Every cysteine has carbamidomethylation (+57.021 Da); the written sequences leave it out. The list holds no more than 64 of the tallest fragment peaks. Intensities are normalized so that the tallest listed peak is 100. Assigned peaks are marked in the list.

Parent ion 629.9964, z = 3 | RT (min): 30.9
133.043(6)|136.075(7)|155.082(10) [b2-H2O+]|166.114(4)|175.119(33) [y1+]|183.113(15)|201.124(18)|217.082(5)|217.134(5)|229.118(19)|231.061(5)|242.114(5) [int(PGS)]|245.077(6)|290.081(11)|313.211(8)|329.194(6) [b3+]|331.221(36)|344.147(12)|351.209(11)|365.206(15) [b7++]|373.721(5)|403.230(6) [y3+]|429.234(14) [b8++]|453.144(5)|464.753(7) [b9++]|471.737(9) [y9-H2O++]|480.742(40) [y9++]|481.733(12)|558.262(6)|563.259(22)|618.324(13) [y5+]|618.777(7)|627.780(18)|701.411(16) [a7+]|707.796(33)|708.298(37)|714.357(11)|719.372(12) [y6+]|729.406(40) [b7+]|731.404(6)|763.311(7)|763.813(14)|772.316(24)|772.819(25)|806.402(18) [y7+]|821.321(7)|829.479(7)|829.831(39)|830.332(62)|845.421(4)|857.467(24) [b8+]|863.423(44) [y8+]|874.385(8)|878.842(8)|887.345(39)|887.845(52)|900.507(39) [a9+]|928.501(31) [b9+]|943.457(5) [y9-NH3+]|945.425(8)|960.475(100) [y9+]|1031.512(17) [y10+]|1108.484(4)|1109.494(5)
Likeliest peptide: TARPFGVQAPGSTSQVER
Assignment confidence: 99%
Elemental formula: C80H130N26O27
Error: +4.0 ppm
Share of listed intensity explained: 44%
Cleavages seen: 10 of 17
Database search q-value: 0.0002
Measured neutral mass: 1886.967 Da
Order not fixed by the main ion series: T1-R3, P4-V7, S14-Q15, V16-E17

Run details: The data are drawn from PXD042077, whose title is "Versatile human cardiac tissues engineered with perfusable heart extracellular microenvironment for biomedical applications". Sample origin: Sus scrofa domesticus. Sample conditions: material: decellularized heart extracellular matrix hydrogel. Peptides were produced with trypsin as the protease. Instrument and fragmentation method: Q Exactive HF, HCD.